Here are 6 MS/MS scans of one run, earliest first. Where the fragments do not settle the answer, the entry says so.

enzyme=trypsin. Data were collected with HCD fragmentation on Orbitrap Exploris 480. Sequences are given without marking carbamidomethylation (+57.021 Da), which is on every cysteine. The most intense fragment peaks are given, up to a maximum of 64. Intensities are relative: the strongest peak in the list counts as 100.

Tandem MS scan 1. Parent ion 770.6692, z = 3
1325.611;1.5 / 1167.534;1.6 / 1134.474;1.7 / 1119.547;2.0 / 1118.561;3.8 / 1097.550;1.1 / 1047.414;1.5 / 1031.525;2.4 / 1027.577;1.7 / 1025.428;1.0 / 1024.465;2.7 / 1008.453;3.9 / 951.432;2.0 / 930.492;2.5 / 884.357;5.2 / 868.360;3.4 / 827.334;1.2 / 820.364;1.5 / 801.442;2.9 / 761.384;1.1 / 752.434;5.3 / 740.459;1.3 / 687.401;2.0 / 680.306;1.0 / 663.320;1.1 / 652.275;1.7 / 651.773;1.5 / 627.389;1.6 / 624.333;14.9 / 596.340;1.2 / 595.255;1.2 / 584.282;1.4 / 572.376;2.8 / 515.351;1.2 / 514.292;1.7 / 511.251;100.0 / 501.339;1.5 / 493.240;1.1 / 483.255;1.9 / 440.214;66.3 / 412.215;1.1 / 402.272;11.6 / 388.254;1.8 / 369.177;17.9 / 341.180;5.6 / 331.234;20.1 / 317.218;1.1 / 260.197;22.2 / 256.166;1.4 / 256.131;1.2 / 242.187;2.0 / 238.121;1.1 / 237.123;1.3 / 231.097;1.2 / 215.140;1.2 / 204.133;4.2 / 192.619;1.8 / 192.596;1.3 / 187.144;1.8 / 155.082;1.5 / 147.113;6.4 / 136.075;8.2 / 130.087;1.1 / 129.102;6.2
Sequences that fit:
1. TLHPDNMAAGPASYGM(ox)TDTMGR, probability 50%
2. TLHPDNMAAGPASYGMTDTM(ox)GR, probability 40%
The fragments leave the site open.
Neutral mass: 2308.986 Da
Marked peaks (first sequence): 680.306 = y6, 827.334 = y7, 884.357 = y8, 1047.414 = y9, 651.773 = y12^2, 215.140 = b2, 951.432 = b9, 1008.453 = b10, 820.364 = y8-64, 187.144 = a2, 136.075 = imm Y, 652.275 = y12^2+i
Likely interfering peptide: VTKGQILTEGYSTENGELALGK, 3+, precursor 770.07. Ions: 147.113 = y1, 204.133 = y2, 317.218 = y3, 388.254 = y4, 501.339 = y5, 687.401 = y7, 740.459 = b7, 801.442 = y8, 930.492 = y9, 1027.577 = b10, 1118.561 = y11

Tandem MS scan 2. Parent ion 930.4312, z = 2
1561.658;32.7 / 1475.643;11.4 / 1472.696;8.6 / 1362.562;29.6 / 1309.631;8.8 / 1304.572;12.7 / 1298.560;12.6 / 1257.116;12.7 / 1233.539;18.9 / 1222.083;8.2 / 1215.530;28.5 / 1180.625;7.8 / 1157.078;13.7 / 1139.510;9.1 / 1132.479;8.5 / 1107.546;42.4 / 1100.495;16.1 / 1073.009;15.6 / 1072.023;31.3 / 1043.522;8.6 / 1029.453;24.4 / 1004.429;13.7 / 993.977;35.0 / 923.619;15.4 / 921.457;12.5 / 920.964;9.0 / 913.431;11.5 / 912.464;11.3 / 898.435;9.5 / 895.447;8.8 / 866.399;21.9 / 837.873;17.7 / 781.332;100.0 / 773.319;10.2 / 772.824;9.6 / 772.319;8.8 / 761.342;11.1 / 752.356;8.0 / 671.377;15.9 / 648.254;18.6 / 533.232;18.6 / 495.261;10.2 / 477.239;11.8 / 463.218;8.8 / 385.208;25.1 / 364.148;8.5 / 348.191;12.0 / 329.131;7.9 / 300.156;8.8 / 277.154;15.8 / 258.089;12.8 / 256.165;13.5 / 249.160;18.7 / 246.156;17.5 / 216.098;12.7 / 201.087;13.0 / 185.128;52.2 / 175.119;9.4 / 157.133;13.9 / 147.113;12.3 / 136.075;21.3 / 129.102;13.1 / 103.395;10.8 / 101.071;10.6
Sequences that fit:
1. LAAEIM(ox)DAYNEQGGAYK, probability 99%
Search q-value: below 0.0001 | Neutral mass: 1858.848 Da
Marked peaks: 147.113 = y1, 495.261 = y5, 752.356 = y7, 866.399 = y8, 1029.453 = y9, 1100.495 = y10, 1215.530 = y11, 1362.562 = y12, 1475.643 = y13, 185.128 = b2, 256.165 = b3, 385.208 = b4, 129.102 = y1-18, 1298.560 = y12-64, 157.133 = a2, 101.071 = imm Q, 136.075 = imm Y

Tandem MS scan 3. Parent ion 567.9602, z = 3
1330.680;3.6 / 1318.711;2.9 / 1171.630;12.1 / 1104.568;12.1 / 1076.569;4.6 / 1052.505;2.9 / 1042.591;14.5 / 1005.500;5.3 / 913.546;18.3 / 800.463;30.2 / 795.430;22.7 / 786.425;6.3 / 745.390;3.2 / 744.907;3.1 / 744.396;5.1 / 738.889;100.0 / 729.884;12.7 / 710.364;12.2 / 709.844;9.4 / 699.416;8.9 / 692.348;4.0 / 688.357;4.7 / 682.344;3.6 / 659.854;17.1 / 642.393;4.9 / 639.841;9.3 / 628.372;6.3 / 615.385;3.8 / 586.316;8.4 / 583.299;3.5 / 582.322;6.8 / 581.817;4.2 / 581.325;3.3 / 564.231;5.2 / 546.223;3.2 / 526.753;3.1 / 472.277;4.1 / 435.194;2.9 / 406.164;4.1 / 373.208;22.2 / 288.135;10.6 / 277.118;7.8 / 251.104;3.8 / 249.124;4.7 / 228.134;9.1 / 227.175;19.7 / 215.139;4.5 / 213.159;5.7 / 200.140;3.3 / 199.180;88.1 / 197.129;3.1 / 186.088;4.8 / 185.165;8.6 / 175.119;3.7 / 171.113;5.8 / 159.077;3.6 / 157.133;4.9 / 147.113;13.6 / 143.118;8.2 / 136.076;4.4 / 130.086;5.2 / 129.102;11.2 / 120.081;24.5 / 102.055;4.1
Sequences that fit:
1. GLIGGELCEMPLERK, probability 90%
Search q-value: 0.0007 | Neutral mass: 1700.859 Da
Marked peaks: 147.113 = y1, 642.393 = y5, 709.844 = y12^2, 171.113 = b2, 129.102 = y1-18, 130.086 = y1-17, 143.118 = a2, 102.055 = imm E
Likely interfering peptide: IIGTFEEITARVPEK, 3+, precursor 568.32. Ions: 227.175 = b2, 373.208 = y3, 472.277 = y4, 699.416 = y6, 800.463 = y7, 913.546 = y8, 1042.591 = y9, 1171.630 = y10

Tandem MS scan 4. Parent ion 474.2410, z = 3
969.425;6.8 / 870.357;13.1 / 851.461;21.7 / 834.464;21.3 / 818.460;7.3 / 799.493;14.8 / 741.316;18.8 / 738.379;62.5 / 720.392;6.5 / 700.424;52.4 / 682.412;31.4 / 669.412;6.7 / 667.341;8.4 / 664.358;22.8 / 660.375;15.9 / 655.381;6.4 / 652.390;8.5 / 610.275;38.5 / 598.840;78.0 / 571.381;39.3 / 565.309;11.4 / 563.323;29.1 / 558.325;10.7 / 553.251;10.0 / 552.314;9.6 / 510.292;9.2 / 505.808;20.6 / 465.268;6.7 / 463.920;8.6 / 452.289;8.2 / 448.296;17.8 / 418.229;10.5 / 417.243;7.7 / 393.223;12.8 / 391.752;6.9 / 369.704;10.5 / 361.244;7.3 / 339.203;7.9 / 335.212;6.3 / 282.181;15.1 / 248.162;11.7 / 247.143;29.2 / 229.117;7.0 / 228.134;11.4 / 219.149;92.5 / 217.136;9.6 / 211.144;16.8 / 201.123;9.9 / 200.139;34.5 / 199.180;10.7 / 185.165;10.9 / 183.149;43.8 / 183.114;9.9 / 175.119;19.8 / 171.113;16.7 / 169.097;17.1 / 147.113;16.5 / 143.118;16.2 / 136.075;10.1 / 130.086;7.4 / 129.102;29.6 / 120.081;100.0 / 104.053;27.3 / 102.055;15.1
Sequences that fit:
1. VAPAIVEMGCFAR, probability 99%
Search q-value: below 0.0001 | Neutral mass: 1419.701 Da
Marked peaks: 175.119 = y1, 393.223 = y3, 553.251 = y4, 610.275 = y5, 741.316 = y6, 870.357 = y7, 969.425 = y8, 171.113 = b2, 339.203 = b4, 452.289 = b5, 143.118 = a2, 282.181 = int(PAI), 510.292 = int(PAIVE), 102.055 = imm E, 104.053 = imm M, 120.081 = imm F

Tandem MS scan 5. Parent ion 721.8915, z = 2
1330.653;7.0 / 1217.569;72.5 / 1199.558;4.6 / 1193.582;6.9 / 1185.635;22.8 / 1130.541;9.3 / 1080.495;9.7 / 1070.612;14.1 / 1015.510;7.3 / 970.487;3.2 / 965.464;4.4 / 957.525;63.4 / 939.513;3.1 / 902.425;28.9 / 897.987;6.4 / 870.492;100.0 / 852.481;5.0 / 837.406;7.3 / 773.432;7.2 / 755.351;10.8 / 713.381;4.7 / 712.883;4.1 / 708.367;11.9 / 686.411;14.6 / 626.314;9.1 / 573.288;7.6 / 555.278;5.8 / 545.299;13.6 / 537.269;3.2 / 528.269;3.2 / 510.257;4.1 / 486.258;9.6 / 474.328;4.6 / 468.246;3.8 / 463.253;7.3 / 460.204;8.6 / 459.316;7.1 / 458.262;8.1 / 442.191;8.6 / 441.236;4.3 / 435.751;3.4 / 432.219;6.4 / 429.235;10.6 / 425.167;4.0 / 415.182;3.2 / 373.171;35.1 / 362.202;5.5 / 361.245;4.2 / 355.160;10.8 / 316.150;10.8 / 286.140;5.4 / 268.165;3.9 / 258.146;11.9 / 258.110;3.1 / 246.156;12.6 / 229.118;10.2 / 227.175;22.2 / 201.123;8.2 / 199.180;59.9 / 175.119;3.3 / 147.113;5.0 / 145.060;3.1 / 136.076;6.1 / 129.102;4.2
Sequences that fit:
1. SGIDLSPSPDLTLK, probability 99%
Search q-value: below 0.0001 | Neutral mass: 1441.768 Da
Marked peaks: 147.113 = y1, 361.245 = y3, 474.328 = y4, 686.411 = y6, 870.492 = y8, 435.751 = y8^2, 957.525 = y9, 1070.612 = y10, 1185.635 = y11, 145.060 = b2, 258.146 = b3, 373.171 = b4, 486.258 = b5, 573.288 = b6, 129.102 = y1-18, 852.481 = y8-18, 939.513 = y9-18, 355.160 = b4-18, 468.246 = b5-18, 555.278 = b6-18, 458.262 = a5, 712.883 = precursor-18^2, 713.381 = precursor-17^2, 201.123 = int(LS), 229.118 = int(ID), 286.140 = int(GID), 316.150 = int(DLS), 510.257 = int(PSPDL)
Likely interfering peptide: IISDIFEYTSQK, 2+, precursor 722.37. Ions: 227.175 = b2, 362.202 = y3, 429.235 = b4, 463.253 = y4, 626.314 = y5, 902.425 = y7, 1015.510 = y8, 1130.541 = y9, 1217.569 = y10, 1330.653 = y11

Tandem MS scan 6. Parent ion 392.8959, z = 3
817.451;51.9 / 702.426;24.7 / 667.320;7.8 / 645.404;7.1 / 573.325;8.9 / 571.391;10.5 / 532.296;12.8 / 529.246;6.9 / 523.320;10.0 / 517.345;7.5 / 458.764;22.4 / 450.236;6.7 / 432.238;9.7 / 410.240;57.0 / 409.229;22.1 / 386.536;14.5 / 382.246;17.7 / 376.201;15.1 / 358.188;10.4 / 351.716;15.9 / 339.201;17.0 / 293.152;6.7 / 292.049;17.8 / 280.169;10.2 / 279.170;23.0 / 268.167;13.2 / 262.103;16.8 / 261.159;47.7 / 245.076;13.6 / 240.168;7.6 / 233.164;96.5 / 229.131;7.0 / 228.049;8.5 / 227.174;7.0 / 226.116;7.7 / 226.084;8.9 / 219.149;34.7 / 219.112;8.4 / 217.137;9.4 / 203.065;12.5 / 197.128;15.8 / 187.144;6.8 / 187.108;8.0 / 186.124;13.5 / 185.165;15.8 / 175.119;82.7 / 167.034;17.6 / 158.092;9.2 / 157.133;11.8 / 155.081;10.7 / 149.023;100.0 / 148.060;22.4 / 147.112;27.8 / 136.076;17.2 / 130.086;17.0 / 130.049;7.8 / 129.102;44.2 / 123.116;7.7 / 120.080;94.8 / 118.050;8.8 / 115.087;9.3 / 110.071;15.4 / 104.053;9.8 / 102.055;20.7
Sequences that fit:
1. IFVDGGATLKR, probability 99%
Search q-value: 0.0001 | Neutral mass: 1175.666 Da
Marked peaks: 175.119 = y1, 517.345 = y4, 645.404 = y6, 702.426 = y7, 351.716 = y7^2, 817.451 = y8, 409.229 = y8^2, 458.764 = y9^2, 532.296 = y10^2, 261.159 = b2, 158.092 = y1-17, 233.164 = a2, 120.080 = imm F